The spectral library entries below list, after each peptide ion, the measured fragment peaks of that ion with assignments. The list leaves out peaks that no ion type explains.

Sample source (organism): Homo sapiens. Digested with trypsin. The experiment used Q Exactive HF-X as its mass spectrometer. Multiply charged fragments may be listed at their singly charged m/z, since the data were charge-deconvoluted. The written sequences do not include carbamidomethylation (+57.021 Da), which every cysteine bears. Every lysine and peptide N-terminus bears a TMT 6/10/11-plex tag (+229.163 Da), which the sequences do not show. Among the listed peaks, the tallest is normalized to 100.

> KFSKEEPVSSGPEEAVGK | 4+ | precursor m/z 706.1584
(155.082,6) = int(GP);
(199.108,6) = int(EP-28);
(227.103,12) = int(EP);
(230.170,23) = tag ion;
(356.145,9) = int(EEP);
(376.276,13) = y1;
(433.297,100) = y2;
(532.366,45) = y3;
(603.403,32) = y4;
(732.446,14) = y5;
(1307.830,8) = b5;
(1408.876,6) = a6;
(1436.873,58) = b6;
(1533.924,23) = b7;
(1605.000,23) = a8;
(1632.995,44) = b8;
(1702.015,16) = b9-18;
(1720.029,28) = b9;
(1779.064,11) = a10;
(1789.047,21) = b10-18;
(1807.057,17) = b10;
(1846.070,29) = b11-18;
(1864.080,100) = b11;
(2072.165,6) = b13-18;
(2219.217,33) = b14;
(2290.253,6) = b15
P(correct): 99%